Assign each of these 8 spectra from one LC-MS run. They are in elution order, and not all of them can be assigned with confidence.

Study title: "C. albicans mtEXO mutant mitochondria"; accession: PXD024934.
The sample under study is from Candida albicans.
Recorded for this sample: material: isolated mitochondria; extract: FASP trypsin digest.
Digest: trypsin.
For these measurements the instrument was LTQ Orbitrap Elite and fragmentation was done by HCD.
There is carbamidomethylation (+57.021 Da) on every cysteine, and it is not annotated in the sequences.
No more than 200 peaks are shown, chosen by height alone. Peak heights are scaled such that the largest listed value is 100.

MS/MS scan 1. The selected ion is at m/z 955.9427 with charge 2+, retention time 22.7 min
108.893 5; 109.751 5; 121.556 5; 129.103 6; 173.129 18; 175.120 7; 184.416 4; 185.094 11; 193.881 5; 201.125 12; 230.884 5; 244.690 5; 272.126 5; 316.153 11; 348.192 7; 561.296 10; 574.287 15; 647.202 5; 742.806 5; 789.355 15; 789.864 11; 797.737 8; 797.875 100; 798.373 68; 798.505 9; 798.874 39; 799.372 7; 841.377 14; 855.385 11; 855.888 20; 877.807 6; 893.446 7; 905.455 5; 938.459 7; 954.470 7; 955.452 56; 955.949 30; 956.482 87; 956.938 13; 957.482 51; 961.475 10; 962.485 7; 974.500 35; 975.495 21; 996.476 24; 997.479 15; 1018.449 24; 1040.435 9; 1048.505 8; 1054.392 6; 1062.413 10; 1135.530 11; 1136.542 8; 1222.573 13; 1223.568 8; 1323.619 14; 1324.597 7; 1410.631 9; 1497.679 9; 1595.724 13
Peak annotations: y3 = 348.192 | y5 = 574.287 | y9 = 961.475 | y10 = 1048.505 | y11 = 1135.530 | y12 = 1222.573 | y13 = 1323.619 | y15 = 1497.679 | y16++ = 797.875 | y17++ = 855.385 | b2 = 201.125 | b3 = 316.153 | y1-H2O = 129.103 | y16-NH3++ = 789.355 | a2 = 173.129 | int PS = 185.094 | int PSS = 272.126 | y16++ isotope = 798.373 | y16++ 2nd isotope = 798.874 | y16++ 3rd isotope = 799.372 | y17++ isotope = 855.888 | y9 isotope = 962.485 | y11 isotope = 1136.542 | y12 isotope = 1223.568
Match: SLDPSSTSSSGSSRPENSK via the M+1 peak (very strong)
PTMs: none
Monoisotopic mass: 1908.8661 Da
Share of listed intensity explained: 44%
Order taken from the database: S1-L2, G11-R14, P15-E16, N17-K19

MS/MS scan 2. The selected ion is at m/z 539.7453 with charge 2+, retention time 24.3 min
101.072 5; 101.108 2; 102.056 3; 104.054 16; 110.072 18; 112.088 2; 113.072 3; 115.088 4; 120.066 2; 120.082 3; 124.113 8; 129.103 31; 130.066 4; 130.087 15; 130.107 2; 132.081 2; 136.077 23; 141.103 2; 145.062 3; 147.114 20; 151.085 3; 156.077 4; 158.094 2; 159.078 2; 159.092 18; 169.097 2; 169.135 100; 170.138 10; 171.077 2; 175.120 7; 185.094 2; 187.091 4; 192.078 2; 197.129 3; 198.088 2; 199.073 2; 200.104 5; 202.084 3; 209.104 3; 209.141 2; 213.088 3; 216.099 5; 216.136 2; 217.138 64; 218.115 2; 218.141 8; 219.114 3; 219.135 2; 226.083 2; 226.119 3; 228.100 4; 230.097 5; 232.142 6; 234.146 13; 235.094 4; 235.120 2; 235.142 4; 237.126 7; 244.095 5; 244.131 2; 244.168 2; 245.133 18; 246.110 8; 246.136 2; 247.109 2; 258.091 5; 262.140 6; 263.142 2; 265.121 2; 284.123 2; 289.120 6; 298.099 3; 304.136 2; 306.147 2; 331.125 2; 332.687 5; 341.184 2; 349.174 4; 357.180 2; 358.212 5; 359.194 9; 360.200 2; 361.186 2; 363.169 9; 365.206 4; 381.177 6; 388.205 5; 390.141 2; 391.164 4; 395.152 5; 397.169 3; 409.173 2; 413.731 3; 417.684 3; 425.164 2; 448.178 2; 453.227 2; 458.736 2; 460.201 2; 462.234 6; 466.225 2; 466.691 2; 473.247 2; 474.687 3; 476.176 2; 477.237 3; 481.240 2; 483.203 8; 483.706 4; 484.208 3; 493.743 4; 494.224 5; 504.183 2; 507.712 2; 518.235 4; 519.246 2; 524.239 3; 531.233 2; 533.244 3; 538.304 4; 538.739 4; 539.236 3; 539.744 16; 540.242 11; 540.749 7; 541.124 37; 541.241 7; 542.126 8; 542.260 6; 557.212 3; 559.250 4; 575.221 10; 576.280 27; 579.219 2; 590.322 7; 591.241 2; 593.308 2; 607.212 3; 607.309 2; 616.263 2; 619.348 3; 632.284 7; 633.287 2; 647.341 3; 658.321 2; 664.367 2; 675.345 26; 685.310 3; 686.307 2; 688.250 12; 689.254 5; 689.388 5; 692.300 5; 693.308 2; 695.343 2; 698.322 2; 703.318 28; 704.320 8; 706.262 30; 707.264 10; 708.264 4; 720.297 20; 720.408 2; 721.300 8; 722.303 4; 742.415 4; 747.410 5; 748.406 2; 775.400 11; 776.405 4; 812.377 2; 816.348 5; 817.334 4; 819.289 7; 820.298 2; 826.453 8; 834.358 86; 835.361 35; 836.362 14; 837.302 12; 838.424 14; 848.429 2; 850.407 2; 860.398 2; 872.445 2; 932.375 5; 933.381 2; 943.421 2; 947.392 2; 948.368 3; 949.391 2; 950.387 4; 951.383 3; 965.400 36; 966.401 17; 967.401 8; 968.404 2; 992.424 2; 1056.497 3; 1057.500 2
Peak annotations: none
Match: unassigned

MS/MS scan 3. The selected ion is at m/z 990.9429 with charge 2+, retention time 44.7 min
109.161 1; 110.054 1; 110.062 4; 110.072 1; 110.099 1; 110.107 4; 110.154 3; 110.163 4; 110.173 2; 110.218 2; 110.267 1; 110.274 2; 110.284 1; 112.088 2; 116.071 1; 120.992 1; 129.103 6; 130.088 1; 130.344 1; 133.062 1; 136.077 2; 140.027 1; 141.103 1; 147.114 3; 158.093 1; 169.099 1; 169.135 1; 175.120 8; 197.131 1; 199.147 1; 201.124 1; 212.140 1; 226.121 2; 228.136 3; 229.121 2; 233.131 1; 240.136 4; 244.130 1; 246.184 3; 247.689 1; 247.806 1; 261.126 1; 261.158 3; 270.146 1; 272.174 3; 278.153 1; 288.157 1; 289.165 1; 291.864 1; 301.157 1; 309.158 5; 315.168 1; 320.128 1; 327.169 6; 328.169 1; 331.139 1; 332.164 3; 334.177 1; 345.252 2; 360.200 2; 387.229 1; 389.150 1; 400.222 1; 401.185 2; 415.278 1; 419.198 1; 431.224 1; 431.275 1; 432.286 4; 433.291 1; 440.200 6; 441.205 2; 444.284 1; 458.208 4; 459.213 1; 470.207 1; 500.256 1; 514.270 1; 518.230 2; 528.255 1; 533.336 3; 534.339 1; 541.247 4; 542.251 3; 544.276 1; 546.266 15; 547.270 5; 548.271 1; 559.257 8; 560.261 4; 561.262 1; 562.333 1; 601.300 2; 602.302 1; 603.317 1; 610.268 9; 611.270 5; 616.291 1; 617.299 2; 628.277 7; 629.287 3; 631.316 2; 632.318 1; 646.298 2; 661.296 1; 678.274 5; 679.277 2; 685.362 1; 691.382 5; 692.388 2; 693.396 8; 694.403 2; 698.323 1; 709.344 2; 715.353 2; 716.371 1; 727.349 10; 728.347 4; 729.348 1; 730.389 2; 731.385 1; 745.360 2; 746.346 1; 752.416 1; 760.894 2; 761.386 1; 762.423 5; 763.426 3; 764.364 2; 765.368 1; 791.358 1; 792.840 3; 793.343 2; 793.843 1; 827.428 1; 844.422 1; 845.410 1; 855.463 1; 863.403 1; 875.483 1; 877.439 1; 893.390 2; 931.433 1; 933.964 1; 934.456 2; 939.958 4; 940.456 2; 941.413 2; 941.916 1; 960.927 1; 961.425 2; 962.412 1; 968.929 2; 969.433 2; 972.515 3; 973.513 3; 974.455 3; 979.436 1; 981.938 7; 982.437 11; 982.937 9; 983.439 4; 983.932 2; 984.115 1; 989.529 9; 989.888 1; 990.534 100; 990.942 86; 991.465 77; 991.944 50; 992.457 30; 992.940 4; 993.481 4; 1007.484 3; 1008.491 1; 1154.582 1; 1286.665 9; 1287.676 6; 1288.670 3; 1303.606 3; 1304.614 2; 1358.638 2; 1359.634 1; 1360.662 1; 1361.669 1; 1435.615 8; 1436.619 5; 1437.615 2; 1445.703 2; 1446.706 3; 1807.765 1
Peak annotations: y1 = 175.120 | y2 = 289.165 | y3 = 360.200 | y5 = 546.266 | y6 = 661.296 | y8 = 961.425 | y11 = 1303.606 | y17++ = 941.413 | b2 = 197.131 | b4 = 419.198 | b7 = 678.274 | b8 = 791.358 | b13 = 1435.615 | y1-NH3 = 158.093 | y5-H2O = 528.255 | b4-H2O = 401.185 | b5-H2O = 458.208 | a2 = 169.135 | prec-H2O++ = 981.938 | prec-NH3++ = 982.437 | prec++ = 990.942 | H immonium = 110.072 | R-NH3 immonium = 112.088 | Y immonium = 136.077 | b5-H2O isotope = 459.213 | y5 isotope = 547.270 | y5 2nd isotope = 548.271 | b7 isotope = 679.277 | y17++ isotope = 941.916 | prec-NH3++ isotope = 982.937 | prec-NH3++ 2nd isotope = 983.439 | prec-NH3++ 3rd isotope = 983.932 | y11 isotope = 1304.614 | b13 isotope = 1436.619 | b13 2nd isotope = 1437.615
Match: VPAEGSDITQHYDGEANR + a sodium ion in place of a proton (+21.982 Da) (site open) (very weak)

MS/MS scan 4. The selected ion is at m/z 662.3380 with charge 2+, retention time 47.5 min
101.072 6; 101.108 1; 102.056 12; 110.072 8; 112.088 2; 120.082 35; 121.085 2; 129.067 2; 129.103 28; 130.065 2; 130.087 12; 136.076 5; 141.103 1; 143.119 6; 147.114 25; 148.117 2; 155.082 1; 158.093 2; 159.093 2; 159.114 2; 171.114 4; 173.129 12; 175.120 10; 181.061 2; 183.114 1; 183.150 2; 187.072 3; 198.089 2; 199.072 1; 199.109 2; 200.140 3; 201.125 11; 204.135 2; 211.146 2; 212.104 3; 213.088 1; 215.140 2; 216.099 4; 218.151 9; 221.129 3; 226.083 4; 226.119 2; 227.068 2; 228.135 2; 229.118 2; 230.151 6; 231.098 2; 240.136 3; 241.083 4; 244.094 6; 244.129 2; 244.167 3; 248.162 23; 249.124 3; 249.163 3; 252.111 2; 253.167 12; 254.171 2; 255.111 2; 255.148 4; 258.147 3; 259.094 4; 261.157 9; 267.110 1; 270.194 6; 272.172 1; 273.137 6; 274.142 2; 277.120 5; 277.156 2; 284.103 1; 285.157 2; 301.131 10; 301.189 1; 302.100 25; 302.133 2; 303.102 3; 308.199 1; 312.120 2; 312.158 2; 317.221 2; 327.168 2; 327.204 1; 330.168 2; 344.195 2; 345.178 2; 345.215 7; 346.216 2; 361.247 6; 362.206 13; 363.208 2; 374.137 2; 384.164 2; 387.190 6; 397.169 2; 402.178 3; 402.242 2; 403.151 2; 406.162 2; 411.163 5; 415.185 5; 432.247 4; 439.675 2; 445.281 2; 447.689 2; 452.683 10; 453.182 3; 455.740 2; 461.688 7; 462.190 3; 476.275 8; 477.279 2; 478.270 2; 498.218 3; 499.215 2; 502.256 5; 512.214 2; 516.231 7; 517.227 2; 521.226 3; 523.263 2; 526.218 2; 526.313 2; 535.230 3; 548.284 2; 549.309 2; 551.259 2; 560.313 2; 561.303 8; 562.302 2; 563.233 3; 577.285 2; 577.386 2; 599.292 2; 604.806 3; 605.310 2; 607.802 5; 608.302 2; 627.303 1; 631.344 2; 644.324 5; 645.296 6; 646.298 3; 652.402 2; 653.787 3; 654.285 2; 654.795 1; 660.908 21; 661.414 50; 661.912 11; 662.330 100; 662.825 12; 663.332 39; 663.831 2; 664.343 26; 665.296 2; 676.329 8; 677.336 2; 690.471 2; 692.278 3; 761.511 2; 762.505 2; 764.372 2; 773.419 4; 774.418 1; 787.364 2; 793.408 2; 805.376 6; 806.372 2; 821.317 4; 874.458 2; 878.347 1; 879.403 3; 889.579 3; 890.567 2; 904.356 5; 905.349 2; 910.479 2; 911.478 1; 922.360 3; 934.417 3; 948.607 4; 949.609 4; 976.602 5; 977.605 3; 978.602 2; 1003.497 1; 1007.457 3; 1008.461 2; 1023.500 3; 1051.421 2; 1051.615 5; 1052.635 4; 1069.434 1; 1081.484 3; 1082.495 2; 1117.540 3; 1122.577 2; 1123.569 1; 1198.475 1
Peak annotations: y1 = 147.114 | y2 = 218.151 | y3 = 317.221 | y4 = 445.281 | y7 = 773.419 | y8 = 910.479 | y8++ = 455.740 | y10++ = 577.285 | b2 = 171.114 | b3 = 285.157 | b5 = 551.259 | b7 = 764.372 | b8 = 879.403 | b9 = 1007.457 | y1-H2O = 129.103 | y1-NH3 = 130.087 | y2-H2O = 200.140 | y2-NH3 = 201.125 | b4-NH3 = 397.169 | a2 = 143.119 | a5 = 523.263 | Q immonium = 101.072 | K immonium = 101.108 | E immonium = 102.056 | H immonium = 110.072 | y1 isotope = 148.117 | y7 isotope = 774.418 | y8 isotope = 911.478 | b9 isotope = 1008.461
Match: GLNEHNVDQVAK (very strong)
PTMs: none
Monoisotopic mass: 1322.6579 Da
Share of listed intensity explained: 16%
Order taken from the database: G1-L2, N6-V7

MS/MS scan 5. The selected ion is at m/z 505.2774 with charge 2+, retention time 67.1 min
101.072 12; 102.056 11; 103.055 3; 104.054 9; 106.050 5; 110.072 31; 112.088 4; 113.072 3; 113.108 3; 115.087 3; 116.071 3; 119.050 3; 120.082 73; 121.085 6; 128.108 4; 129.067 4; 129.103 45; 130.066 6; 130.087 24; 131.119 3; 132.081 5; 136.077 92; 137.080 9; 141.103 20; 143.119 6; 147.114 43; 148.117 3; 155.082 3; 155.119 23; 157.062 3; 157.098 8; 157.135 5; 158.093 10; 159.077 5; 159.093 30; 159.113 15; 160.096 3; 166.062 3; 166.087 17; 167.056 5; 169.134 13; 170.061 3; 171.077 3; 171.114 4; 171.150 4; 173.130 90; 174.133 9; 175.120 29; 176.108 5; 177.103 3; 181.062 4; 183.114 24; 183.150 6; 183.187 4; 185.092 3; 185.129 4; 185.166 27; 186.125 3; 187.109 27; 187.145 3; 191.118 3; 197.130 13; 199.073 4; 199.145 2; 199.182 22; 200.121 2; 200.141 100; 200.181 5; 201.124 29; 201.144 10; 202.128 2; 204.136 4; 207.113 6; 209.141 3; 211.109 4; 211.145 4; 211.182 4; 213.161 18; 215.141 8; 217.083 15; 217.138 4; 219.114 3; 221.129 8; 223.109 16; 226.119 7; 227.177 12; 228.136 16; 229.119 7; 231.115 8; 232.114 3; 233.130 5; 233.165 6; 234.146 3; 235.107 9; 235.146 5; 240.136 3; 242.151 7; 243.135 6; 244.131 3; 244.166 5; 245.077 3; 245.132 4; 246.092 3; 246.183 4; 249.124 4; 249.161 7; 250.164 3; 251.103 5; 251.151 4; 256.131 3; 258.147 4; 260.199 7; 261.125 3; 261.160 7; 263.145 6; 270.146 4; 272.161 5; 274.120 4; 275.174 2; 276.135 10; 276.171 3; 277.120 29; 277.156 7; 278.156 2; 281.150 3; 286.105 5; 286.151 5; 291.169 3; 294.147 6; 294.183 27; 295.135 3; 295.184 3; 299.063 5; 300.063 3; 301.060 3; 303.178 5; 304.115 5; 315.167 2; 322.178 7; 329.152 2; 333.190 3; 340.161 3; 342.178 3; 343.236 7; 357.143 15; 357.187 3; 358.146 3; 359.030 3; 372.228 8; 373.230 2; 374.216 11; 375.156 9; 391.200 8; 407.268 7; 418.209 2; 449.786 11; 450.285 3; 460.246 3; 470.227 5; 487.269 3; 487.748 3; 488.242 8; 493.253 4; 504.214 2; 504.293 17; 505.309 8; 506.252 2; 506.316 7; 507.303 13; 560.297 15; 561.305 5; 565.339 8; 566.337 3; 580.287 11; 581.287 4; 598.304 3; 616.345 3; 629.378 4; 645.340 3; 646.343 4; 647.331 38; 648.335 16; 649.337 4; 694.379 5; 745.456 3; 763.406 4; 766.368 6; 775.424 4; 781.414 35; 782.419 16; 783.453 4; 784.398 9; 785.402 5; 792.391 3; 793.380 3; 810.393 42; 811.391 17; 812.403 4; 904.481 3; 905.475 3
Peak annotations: y1 = 147.114 | y2 = 294.183 | y3 = 407.268 | y5 = 565.339 | y6 = 694.379 | y7 = 781.414 | b2 = 228.136 | b3 = 315.167 | y1-H2O = 129.103 | y1-NH3 = 130.087 | y2-H2O = 276.171 | y2-NH3 = 277.156 | y7-H2O = 763.406 | b2-NH3 = 211.109 | a2 = 200.141 | int SAL = 272.161 | int SES-H2O = 286.105 | int SES = 304.115 | int SESA = 375.156 | E immonium = 102.056 | F immonium = 120.082 | F immonium isotope = 121.085 | y1 isotope = 148.117 | a2 isotope = 201.144 | y2-NH3 isotope = 278.156 | y2 isotope = 295.184 | y5 isotope = 566.337 | y7 isotope = 782.419
Match: NISESALFK via the M+1 peak (strong)
PTMs: none
Monoisotopic mass: 1007.5288 Da
Share of listed intensity explained: 25%
Order taken from the database: N1-I2, S5-A6

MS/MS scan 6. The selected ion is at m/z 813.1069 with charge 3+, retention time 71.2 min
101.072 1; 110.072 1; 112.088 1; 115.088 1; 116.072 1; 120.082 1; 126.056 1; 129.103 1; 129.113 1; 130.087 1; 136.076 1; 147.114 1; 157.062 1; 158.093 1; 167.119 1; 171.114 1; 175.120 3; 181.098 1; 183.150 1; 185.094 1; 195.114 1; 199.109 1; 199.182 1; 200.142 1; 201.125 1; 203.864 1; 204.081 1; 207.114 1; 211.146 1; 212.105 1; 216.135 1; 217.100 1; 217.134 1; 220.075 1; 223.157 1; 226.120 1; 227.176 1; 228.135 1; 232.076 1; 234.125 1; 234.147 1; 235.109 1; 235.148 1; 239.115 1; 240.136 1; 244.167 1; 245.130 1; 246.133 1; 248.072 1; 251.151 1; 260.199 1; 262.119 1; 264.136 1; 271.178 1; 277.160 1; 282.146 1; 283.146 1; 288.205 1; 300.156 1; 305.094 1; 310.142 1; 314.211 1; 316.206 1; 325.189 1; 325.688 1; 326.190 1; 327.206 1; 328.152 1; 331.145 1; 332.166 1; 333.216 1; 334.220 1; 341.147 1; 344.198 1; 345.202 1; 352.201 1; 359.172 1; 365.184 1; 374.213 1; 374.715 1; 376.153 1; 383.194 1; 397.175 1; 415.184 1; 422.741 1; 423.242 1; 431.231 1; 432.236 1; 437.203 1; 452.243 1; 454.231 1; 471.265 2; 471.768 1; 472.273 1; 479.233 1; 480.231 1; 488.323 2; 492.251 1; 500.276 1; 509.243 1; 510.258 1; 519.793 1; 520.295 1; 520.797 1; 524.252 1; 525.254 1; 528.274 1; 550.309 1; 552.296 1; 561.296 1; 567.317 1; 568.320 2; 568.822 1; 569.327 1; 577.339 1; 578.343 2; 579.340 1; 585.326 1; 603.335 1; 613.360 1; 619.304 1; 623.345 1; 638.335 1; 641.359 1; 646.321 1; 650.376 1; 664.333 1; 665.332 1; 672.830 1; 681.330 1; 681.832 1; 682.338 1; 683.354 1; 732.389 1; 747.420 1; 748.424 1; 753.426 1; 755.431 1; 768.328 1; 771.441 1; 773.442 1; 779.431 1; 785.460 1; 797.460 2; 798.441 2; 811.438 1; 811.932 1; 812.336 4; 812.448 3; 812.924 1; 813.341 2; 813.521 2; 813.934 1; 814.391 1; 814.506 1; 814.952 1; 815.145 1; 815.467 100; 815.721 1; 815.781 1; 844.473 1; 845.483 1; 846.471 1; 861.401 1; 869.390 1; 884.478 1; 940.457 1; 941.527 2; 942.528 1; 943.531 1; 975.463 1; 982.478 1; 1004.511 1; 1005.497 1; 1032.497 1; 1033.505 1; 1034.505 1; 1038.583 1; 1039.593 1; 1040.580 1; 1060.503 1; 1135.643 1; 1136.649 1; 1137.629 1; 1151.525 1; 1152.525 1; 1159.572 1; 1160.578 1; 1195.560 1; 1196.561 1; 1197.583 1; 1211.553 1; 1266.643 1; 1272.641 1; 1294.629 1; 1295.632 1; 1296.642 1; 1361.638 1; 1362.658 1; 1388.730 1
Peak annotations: y1 = 175.120 | y5++ = 277.160 | y6++ = 325.688 | y7 = 747.420 | y7++ = 374.213 | y8 = 844.473 | y8++ = 422.741 | y9 = 941.527 | y9++ = 471.265 | y10 = 1038.583 | y10++ = 519.793 | y11 = 1135.643 | y11++ = 568.320 | b2 = 227.176 | b3 = 314.211 | b6 = 603.335 | y1-NH3 = 158.093 | y3-NH3 = 352.201 | b6-H2O = 585.326 | b9-H2O = 884.478 | a2 = 199.182 | R-NH3 immonium = 112.088 | R immonium = 129.113 | y6++ isotope = 326.190 | y7++ isotope = 374.715 | y8++ isotope = 423.242 | y9++ isotope = 471.768 | y9++ 2nd isotope = 472.273 | y10++ isotope = 520.295 | y10++ 2nd isotope = 520.797 | y11++ isotope = 568.822 | y11++ 2nd isotope = 569.327 | y7 isotope = 748.424 | y8 isotope = 845.483 | y9 isotope = 942.528 | y9 2nd isotope = 943.531 | y10 isotope = 1039.593 | y11 isotope = 1136.649
Match: LLSSTTPTTPTTTPPPPPPPSPPR (weak)

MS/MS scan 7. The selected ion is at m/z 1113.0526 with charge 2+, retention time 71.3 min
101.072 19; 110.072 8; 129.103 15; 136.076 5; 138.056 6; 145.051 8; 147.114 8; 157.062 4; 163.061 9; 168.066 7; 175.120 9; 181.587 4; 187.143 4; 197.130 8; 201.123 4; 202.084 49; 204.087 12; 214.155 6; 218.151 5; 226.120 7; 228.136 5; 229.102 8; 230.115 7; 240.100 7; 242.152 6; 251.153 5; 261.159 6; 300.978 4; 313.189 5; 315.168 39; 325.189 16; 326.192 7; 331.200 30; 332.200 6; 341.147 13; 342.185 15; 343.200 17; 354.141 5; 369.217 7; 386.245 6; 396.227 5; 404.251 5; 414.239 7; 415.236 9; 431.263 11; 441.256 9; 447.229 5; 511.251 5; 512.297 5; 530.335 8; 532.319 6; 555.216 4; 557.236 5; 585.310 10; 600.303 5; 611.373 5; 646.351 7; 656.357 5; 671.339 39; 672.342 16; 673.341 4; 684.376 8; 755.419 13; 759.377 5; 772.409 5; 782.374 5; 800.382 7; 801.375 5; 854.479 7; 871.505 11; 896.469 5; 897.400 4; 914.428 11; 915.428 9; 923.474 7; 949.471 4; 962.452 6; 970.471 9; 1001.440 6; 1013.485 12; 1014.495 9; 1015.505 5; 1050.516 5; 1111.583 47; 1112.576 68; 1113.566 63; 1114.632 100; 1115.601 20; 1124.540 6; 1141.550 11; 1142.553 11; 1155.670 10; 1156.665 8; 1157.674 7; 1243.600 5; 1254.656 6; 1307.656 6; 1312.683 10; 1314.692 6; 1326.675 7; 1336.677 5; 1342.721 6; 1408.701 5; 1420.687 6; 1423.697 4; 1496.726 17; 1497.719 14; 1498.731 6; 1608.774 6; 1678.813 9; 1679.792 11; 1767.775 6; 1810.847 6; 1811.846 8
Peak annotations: y1 = 147.114 | y3 = 331.200 | y6 = 671.339 | y7 = 800.382 | y8 = 914.428 | y9 = 1013.485 | y10 = 1141.550 | y11 = 1254.656 | y14 = 1496.726 | y17 = 1810.847 | b2 = 202.084 | b3 = 315.168 | b4 = 414.239 | b6 = 600.303 | b10 = 970.471 | y1-H2O = 129.103 | y3-H2O = 313.189 | y7-H2O = 782.374 | y8-NH3 = 897.400 | y10-NH3 = 1124.540 | y12-H2O = 1307.656 | y16-NH3 = 1678.813 | b4-H2O = 396.227 | b5-H2O = 511.251 | a4 = 386.245 | int NEP = 341.147 | Q immonium = 101.072 | y3 isotope = 332.200 | y6 isotope = 672.342 | y6 2nd isotope = 673.341 | y8 isotope = 915.428 | y9 isotope = 1014.495 | y9 2nd isotope = 1015.505 | y10 isotope = 1142.553 | y14 isotope = 1497.719 | y14 2nd isotope = 1498.731 | y17 isotope = 1811.846
Match: SNLVDAQGNAIQVNEPQDPSK via the M+1 peak (very strong)
PTMs: none
Monoisotopic mass: 2223.0768 Da
Share of listed intensity explained: 36%
Order taken from the database: S1-N2, D5-A6, G8-A10, P16-D18, P19-S20

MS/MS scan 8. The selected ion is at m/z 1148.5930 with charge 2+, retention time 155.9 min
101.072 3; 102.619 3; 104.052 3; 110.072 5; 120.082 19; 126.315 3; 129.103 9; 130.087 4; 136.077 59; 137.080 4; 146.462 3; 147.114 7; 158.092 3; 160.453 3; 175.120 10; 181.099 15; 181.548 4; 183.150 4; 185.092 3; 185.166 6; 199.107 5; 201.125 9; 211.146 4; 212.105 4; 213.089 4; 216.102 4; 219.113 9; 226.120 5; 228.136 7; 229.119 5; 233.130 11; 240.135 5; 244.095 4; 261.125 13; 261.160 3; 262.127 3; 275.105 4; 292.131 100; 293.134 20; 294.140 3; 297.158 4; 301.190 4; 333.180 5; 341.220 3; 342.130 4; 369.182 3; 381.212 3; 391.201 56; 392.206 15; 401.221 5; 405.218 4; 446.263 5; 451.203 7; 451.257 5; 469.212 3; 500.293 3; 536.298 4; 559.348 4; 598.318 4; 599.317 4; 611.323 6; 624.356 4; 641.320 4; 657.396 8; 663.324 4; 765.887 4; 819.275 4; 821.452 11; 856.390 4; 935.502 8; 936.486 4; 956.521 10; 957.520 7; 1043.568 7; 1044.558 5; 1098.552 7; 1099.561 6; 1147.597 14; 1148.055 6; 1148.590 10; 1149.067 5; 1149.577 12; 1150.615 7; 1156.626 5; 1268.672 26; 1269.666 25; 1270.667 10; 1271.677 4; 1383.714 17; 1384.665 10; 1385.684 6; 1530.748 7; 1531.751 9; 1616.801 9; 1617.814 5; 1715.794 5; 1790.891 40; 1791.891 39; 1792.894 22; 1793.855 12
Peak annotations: y1 = 175.120 | y5 = 611.323 | y7 = 821.452 | y8 = 935.502 | y9 = 1098.552 | y11 = 1268.672 | y12 = 1383.714 | y13 = 1530.748 | y13++ = 765.887 | y15 = 1790.891 | b2 = 292.131 | b3 = 391.201 | y1-NH3 = 158.092 | b2-NH3 = 275.105 | int IP-CO = 183.150 | int IS = 201.125 | int IP = 211.146 | int NP = 212.105 | int QV = 228.136 | int PY-CO = 233.130 | int PY = 261.125 | int QVI = 341.220 | Q immonium = 101.072 | F immonium = 120.082 | Y immonium = 136.077 | Y immonium isotope = 137.080 | int PY isotope = 262.127 | b2 isotope = 293.134 | b2 2nd isotope = 294.140 | b3 isotope = 392.206 | y9 isotope = 1099.561 | y11 isotope = 1269.666 | y11 2nd isotope = 1270.667 | y11 3rd isotope = 1271.677 | y13 isotope = 1531.751 | y15 isotope = 1791.891 | y15 2nd isotope = 1792.894
Match: YQVIPYFN(deam)GIYNPISSYVR via the M+2 peak (strong)
PTMs: deamidation on N8
Monoisotopic mass: 2293.1419 Da
Share of listed intensity explained: 63%
Order taken from the database: Y1-Q2, P5-Y6, G9-I10, P13-I14, S15-V18